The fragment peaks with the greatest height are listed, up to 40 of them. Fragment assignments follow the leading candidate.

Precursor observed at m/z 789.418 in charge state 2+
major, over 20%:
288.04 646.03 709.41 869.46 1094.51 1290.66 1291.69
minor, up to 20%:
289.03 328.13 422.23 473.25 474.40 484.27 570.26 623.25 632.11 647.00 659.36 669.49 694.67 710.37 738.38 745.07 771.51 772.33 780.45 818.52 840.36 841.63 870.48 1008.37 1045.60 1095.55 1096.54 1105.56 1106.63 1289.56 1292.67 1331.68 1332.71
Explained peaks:
288.04: y3
484.27: y5
709.41: y7
840.36: y8
1105.56: y11
1331.68: y13
473.25: b5
570.26: b6
738.38: b8
869.46: b9
1094.51: b11
1290.66: b13
646.03: b13^2
745.07: b15^2
780.45: precursor-H2O^2
474.40: b5 13C
870.48: b9 13C
1095.55: b11 13C
1106.63: y11 13C
1291.69: b13 13C
1332.71: y13 13C
Top hit: GGK[Label:2H(4)]PEPPAMPQPVPTA, probability 99%
Modified residues: a SILAC label on K3 | Elemental formula: C70H108[2H]4N18O21S | Monoisotopic mass: 1576.8221 Da | Share of listed intensity explained: 83% | Neutral mass: 1576.821 Da

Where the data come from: Species: Homo sapiens. Recorded for this sample: strain: Flp-In T-REx 293; material: cells; time: 3 h induction. The peptides come from proteins digested with trypsin. For these measurements the instrument was LTQ Orbitrap Elite. Fragments were measured at unit resolution, so match them within 0.5 m/z.